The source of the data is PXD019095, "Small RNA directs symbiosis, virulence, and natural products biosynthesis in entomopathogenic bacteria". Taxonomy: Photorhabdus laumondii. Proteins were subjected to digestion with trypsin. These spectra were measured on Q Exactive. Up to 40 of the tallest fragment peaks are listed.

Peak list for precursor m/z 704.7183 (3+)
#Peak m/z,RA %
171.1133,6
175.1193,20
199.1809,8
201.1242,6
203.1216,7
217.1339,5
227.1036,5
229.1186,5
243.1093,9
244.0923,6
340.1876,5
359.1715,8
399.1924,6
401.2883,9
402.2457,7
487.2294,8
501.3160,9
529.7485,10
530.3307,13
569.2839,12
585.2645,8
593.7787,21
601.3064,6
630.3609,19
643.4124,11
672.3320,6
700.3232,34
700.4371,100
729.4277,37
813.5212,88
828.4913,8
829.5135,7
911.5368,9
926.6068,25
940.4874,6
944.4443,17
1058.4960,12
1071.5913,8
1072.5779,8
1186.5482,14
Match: AFVHNMPFNQLLGLELIR 0.99
Chemical formula: C98H154N26O24S
Precursor error: -0.9 ppm
Share of listed intensity explained: 72%
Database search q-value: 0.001
From protein: Medium/long-chain acyl-CoA thioesterase YigI (GPY51_09790, A0A6L9JK40)
Precursor neutral mass: 2111.133 Da
Specificity: one end was not made by the enzyme
Explained peaks: internal LG at 171.11, y(1) at 175.12, internal NQ at 243.11, internal PFN at 359.17, b(7)(2+) at 399.19, y(3) at 401.29, internal PFNQ at 487.23, b(9)(2+) at 529.75, y(4) at 530.33, b(5) at 569.28, b(10)-17(2+) at 585.26, b(10)(2+) at 593.78, y(5) at 643.41, a(6) at 672.33, b(6) at 700.32, y(6) at 700.44, y(7) at 813.52, y(8) at 926.61, b(8) at 944.44, b(9) at 1058.50, b(10) at 1186.55